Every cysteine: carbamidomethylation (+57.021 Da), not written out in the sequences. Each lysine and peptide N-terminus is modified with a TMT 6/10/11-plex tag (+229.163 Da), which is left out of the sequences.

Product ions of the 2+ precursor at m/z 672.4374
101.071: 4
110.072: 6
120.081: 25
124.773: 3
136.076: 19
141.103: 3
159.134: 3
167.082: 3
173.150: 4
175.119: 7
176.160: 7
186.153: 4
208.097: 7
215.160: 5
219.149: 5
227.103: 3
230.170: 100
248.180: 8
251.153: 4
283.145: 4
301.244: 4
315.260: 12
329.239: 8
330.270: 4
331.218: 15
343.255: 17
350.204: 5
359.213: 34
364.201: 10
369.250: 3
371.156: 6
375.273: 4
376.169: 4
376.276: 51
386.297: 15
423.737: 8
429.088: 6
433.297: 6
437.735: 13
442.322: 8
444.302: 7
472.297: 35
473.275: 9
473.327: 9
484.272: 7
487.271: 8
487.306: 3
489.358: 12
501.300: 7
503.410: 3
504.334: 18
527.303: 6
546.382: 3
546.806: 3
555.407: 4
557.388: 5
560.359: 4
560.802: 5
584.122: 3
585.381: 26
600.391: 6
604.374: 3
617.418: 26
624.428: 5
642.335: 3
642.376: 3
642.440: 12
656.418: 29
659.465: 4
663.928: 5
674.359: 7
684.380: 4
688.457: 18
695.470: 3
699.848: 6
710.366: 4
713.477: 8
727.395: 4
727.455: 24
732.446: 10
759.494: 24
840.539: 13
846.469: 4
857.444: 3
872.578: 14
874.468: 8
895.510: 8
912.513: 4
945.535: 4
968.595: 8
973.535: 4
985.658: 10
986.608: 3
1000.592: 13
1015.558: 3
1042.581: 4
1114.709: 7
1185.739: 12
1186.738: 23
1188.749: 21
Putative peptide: ELLAALQK, 0.99
PTMs: only the fixed ones
Molecular formula: C56[13C]8H112N12[15N]2O16
Calculated monoisotopic mass: 1342.8590 Da
Precursor error: +0.9 ppm
Explained intensity: 47%
Backbone bonds with an ion: 7 of 7
Measured neutral mass: 1342.860 Da
Order not shown by the fragments: none
Annotated peaks: 101.07 is imm(Q), 230.17 is whole tag, 331.22 is a1+, 359.21 is b1+, 369.25 is internal LLAA, 376.28 is y1+, 444.30 is a2+, 472.30 is b2+, 487.31 is y2-NH3+, 504.33 is y2+, 557.39 is a3+, 585.38 is b3+, 600.39 is y3-NH3+, 617.42 is y3+, 656.42 is b4+, 663.93 is precursor-NH3++, 688.46 is y4+, 727.46 is b5+, 759.49 is y5+, 840.54 is b6+, 872.58 is y6+, 968.60 is b7+, 985.66 is y7+

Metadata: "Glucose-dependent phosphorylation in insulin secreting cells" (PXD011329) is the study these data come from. Taxon: Rattus norvegicus. Recorded for this sample: strain: INS-1E; material: cell lysate; medium: Krebs-Ringer bicarbonate HEPES buffer; multiplexed conditions: high glucose 16.7 mM and low glucose 2.5 mM at 5, 30 and 60 min. Proteolytic enzyme: trypsin. Recorded on LTQ Orbitrap Elite.